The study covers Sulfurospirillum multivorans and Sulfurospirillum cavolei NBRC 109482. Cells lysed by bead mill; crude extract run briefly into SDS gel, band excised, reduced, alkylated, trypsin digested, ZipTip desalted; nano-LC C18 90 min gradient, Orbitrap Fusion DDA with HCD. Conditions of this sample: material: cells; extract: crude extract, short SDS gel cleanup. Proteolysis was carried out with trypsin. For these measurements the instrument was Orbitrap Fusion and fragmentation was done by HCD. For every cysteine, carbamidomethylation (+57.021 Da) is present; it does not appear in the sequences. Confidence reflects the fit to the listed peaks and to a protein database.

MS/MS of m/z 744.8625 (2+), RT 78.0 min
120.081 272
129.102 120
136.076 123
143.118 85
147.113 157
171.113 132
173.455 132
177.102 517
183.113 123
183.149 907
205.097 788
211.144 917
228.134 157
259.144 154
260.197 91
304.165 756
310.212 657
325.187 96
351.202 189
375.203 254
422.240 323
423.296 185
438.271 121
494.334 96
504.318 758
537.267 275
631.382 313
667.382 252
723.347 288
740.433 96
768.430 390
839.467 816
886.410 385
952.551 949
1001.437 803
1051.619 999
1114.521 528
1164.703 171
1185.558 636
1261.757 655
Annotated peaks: 147.113: y1, 351.202: y3, 422.240: y4, 537.267: y5, 723.347: y6, 886.410: y7, 1001.437: y8, 1114.521: y9, 1185.558: y10, 205.097: b2, 304.165: b3, 375.203: b4, 129.102: y1-18, 177.102: a2, 143.118: internal VA-28, 171.113: internal VA, 120.081: imm. F, 136.076: imm. Y
Call: GFVALDYWDAGFK (confidence 0.99)
Modifications: none
Elemental formula: C73H97N15O19
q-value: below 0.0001
Probable second peptide in the scan: GAVPIVLATYPFLK [z=2] - 228.134: b3, 260.197: y2, 325.187: b4, 438.271: b5, 504.318: y4, 667.382: y5, 768.430: y6, 839.467: y7, 952.551: y8, 1051.619: y9, 1164.703: y10, 1261.757: y11